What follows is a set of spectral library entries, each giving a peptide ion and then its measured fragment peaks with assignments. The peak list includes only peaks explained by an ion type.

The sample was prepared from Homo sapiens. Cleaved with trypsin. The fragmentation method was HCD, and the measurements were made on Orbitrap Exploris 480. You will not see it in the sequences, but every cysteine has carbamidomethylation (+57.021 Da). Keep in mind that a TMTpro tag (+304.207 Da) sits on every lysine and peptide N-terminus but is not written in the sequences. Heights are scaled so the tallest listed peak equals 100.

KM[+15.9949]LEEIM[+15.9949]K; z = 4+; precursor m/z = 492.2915
* 267.6815=47 <y2-CH4SO^2>
* 299.6804=14 <y2^2>
* 305.2137=48 <intact tag>
* 369.2610=91 <b1^2>
* 442.7784=90 <b2^2>
* 451.3187=100 <y1>
* 499.3204=65 <b3^2>
* 534.3558=73 <y2-CH4SO>
* 563.8414=56 <b4^2>
* 598.3538=62 <y2>
* 628.3627=82 <b5^2>
* 647.4395=10 <y3-CH4SO>
Confidence: very high

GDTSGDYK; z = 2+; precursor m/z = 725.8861
* 305.2136=27 <intact tag>
* 362.2353=20 <b1>
* 451.3196=45 <y1>
* 477.2623=100 <b2>
* 550.3181=5 <a3>
* 578.3094=10 <b3>
* 614.3818=57 <y2>
* 665.3405=8 <b4>
* 716.8816=7 <precursor-H2O^2>
* 786.4302=9 <y4>
* 819.3870=7 <b6-H2O>
* 837.3902=43 <b6>
* 873.4609=17 <y5>
* 974.5100=80 <y6>
* 1000.4526=8 <b7>
* 1089.5381=16 <y7>
Confidence: very high